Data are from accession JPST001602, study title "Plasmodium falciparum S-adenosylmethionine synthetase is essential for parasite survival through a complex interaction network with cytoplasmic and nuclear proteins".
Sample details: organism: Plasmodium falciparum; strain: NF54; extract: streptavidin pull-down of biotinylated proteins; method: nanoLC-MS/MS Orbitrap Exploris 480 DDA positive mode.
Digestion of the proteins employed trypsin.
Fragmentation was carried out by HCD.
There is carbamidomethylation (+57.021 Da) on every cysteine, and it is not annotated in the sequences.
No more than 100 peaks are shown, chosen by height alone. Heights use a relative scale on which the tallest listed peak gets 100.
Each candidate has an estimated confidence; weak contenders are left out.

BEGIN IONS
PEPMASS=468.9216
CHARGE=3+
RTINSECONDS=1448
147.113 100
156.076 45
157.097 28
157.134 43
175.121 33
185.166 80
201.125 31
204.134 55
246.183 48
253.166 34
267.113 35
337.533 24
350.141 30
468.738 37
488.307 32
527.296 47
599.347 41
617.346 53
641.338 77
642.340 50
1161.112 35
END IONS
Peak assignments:
- y(1), 147.113
- y(2), 246.183
- y(4), 488.307
- y(5), 617.346
- b(4), 527.296
- b(5), 641.338
- y(5)-H2O, 599.347
- b(2)-NH3, 253.166
- b(5) 13C, 642.340
Top candidate: IREQNFEEIVK
How sure: secure, 99%
Could also be: n/a
PTMs: none
Elemental formula: C62H101N17O20
Mass error: +1.5 ppm
Matched intensity: 50%
Bonds covered: 6 of 10
Order not shown by the fragments: I1-Q4, E8-I9